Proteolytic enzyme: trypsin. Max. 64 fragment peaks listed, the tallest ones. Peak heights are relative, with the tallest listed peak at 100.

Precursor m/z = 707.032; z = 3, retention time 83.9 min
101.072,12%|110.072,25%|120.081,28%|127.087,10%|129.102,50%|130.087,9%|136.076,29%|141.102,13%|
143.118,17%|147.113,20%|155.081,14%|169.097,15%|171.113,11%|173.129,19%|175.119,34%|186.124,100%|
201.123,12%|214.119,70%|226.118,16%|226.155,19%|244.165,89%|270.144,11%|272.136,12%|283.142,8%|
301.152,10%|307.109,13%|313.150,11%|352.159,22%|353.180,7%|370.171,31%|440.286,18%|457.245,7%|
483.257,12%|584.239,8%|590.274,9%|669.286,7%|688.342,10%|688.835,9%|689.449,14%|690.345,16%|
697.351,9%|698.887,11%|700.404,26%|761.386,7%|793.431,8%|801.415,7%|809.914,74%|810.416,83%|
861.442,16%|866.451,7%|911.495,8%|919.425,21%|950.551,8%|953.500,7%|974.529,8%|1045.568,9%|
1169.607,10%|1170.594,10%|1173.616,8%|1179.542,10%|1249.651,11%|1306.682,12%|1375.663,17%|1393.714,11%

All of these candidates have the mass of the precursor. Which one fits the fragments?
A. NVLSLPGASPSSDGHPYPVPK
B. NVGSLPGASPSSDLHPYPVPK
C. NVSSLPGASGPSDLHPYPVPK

Answer: C
Matched b and y ions by option: 6 for A, 7 for B and 15 for C.

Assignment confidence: 0.99
Peak annotations: H immonium = 110.072, internal PG-28 = 127.087, y1-18 = 129.102, y1-17 = 130.087, Y immonium = 136.076, y1 = 147.113, internal PG = 155.081, internal SL-28 = 173.129, a2 = 186.124, internal SL = 201.123, b2 = 214.119, internal PGA = 226.118, y2-18 = 226.155, y2 = 244.165, b3-18 = 283.142, b3 = 301.152, internal PGAS = 313.150, b4-18 = 370.171, y4 = 440.286, internal PYPV = 457.245, b5-18 = 483.257, y13(2+) = 697.351, y6 = 700.404, y15(2+) = 761.386, y16(2+) = 809.914, y16(2+) 13C = 810.416, y17(2+) = 866.451, y8 = 950.551, y19(2+) = 953.500, y11 = 1249.651, y12 = 1306.682, y13 = 1393.714